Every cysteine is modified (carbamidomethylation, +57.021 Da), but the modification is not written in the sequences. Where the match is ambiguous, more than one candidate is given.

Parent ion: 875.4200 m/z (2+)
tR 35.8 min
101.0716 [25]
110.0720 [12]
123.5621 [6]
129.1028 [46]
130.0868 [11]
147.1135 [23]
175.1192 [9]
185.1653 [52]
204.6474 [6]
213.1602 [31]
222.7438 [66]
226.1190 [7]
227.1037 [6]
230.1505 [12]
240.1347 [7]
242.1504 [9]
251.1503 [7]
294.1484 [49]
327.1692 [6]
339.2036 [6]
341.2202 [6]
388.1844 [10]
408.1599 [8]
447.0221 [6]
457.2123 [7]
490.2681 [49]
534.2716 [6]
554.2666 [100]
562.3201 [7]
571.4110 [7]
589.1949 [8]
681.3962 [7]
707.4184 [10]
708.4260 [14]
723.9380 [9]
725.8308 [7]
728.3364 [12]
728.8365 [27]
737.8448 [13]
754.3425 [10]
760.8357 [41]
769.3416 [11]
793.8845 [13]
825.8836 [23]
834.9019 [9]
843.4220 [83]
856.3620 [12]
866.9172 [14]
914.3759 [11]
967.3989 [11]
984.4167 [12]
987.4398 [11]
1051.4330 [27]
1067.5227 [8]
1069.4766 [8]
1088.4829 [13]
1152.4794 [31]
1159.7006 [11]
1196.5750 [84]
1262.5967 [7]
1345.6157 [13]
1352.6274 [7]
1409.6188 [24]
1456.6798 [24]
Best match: VLQGSITHCAEPYM(ox)K
Match confidence: 99%
Elemental formula: C75H120N20O24S2; Precursor error: +1.6 ppm; Backbone bonds with an ion: 12 of 14; Protein's organism: Homo sapiens; Observed mass: 1748.825 Da; Order not shown by the fragments: G4-I6
Ion assignments: imm Q 101.0716 | imm H 110.0720 | y1-H2O+ 129.1028 | y1-NH3+ 130.0868 | y1+ 147.1135 | a2+ 185.1653 | b2+ 213.1602 | int(EP) 227.1037 | y2-CH4SO+ 230.1505 | int(LQ) 242.1504 | y2+ 294.1484 | b3+ 341.2202 | int(PYM(ox)) 408.1599 | y3+ 457.2123 | y4-CH4SO+ 490.2681 | b10++ 534.2716 | y4+ 554.2666 | b7-H2O+ 681.3962 | y6+ 754.3425 | y13-NH3++ 760.8357 | y13++ 769.3416 | y14-CH4SO++ 793.8845 | y14++ 825.8836 | p-CH4SO++ 843.4220 | y7+ 914.3759 | y8-CH4SO+ 987.4398 | y8+ 1051.4330 | b10+ 1067.5227 | y9-CH4SO+ 1088.4829 | y9+ 1152.4794 | b11+ 1196.5750 | y12-CH4SO+ 1345.6157 | y12+ 1409.6188 | b13+ 1456.6798

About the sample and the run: Source organism: Homo sapiens. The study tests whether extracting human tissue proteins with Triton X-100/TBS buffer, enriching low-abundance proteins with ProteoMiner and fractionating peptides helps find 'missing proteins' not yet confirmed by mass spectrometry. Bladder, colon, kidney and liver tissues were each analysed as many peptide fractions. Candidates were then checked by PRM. Sample conditions: material: bladder tissue; method: LC-MS/MS, Q Exactive HF. Protease for the digest: trypsin. Fragmentation | HCD.